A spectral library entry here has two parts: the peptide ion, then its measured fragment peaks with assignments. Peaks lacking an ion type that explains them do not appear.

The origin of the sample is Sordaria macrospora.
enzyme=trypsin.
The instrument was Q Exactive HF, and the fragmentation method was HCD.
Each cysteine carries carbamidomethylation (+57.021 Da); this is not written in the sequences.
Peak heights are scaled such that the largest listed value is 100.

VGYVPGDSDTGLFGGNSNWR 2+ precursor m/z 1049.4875
175.119	5 [y1+]
221.092	3 [int(GY)]
270.110	8 [int(PGD)]
292.166	4 [a3+]
320.161	81 [b3+]
357.140	5 [int(PGDS)]
361.196	5 [y2+]
391.234	23 [a4+]
419.229	5 [b4+]
472.168	16 [int(PGDSD)]
562.275	5 [y4+]
715.332	4 [y6-H2O+]
790.363	25 [y7+]
840.373	5 [y16++]
937.433	31 [y8+]
1107.527	19 [y10+]
1208.586	28 [y11+]
1323.596	5 [y12+]
1410.640	23 [y13+]
1661.717	6 [y16-H2O+]
1662.720	13 [y16-NH3+]
1679.744	100 [y16+]
How sure: almost certain

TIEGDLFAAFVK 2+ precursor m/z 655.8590
120.081	9 [imm. F]
129.102	3 [y1-H2O+]
130.087	2 [y1-NH3+]
147.113	4 [y1+]
187.144	100 [a2+]
215.139	21 [b2+]
246.180	2 [y2+]
286.139	2 [int(GDL)]
290.150	4 [int(FAA)]
393.249	7 [y3+]
464.288	8 [y4+]
535.326	8 [y5+]
682.388	10 [y6+]
910.493	2 [y8+]
967.516	8 [y9+]
1096.561	17 [y10+]
How sure: highly likely